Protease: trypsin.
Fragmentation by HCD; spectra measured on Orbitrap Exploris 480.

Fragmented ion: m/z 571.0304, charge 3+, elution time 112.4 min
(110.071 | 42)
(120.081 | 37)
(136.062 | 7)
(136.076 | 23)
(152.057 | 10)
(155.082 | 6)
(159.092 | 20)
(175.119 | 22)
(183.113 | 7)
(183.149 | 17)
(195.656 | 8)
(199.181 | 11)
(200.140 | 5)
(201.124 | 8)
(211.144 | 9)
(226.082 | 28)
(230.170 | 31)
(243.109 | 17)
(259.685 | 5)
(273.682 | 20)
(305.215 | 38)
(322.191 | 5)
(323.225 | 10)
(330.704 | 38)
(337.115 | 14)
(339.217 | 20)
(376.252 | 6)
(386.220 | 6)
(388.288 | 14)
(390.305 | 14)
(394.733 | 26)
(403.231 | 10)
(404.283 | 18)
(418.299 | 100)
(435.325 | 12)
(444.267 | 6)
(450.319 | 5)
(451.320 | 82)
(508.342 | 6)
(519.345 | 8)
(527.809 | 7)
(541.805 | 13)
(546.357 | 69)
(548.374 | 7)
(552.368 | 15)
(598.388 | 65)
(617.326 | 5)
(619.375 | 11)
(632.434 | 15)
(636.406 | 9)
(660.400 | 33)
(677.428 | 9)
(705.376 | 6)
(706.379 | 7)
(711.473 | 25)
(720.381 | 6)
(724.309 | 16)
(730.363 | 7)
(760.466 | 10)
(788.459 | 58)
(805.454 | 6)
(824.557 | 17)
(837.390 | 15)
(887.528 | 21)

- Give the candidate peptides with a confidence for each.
  - [TMTpro]-LQNQVLLFK[TMTpro]: confident

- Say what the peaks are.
  y1 at 451.320, y2 at 598.388, y3 at 711.473, y4 at 824.557, b1 at 418.299, b2 at 546.357, b3 at 660.400, b4 at 788.459, b5 at 887.528, a1 at 390.305, a4 at 760.466, int QN at 243.109, imm(F) at 120.081, cleaved tag at 305.215

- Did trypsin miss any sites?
  No missed sites.

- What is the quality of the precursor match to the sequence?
  m/z (calc) = 571.0303; error = +0.3 ppm.

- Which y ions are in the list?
  y1, y2, y3 and y4.

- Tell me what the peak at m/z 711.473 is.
  The peak at m/z 711.473 comes from y3, that is, the last 3 residues (LFK), charge 1+.